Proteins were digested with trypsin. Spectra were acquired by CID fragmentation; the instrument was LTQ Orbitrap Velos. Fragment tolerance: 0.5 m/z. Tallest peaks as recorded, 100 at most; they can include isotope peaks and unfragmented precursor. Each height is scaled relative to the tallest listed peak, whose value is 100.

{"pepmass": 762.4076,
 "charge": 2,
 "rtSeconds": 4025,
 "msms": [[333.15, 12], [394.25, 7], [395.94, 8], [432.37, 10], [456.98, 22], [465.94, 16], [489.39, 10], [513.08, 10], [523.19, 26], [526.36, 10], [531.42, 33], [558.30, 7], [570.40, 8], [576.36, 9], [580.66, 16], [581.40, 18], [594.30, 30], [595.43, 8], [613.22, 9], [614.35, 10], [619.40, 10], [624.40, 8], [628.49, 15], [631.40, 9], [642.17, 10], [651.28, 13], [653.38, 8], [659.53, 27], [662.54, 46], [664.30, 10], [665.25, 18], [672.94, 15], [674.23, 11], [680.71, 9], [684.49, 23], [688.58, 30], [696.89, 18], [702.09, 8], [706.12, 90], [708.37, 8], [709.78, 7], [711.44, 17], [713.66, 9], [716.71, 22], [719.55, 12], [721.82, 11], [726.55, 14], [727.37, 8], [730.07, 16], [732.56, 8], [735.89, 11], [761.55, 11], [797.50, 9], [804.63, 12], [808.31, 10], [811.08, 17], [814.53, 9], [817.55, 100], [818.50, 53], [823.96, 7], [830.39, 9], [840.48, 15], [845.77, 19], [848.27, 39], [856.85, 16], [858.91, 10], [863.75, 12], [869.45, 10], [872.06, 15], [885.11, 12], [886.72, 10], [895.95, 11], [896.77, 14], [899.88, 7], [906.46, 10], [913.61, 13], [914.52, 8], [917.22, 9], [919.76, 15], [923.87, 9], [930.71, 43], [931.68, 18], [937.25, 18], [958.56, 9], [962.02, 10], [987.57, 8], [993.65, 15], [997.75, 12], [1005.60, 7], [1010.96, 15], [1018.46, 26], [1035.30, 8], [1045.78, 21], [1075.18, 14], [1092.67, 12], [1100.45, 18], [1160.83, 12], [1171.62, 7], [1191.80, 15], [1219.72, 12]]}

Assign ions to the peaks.
333.15 y3; 432.37 y4; 531.42 y5; 576.36 b5-H2O; 594.30 b5; 595.43 b5 isotope; 659.53 y6; 662.54 y12++; 706.12 y13++; 817.55 y8; 818.50 y8 isotope; 913.61 y9-NH3; 914.52 y9-NH3 isotope; 930.71 y9; 931.68 y9 isotope; 993.65 b9; 1045.78 y10; 1092.67 b10; 1160.83 y11; 1191.80 b11

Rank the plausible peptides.
LSYDDIGTKVVGTR - secure

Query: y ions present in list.
y3, y4, y5, y6, y8, y9, y10, y11, y12 and y13.

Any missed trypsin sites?
1 skipped, after K9.

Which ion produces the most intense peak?
It is y8 at m/z 817.55: the last 8 residues (GTKVVGTR), charge 1+.

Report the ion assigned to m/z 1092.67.
What appears at m/z 1092.67 is b10, namely the first 10 residues (LSYDDIGTKV), charge 1+.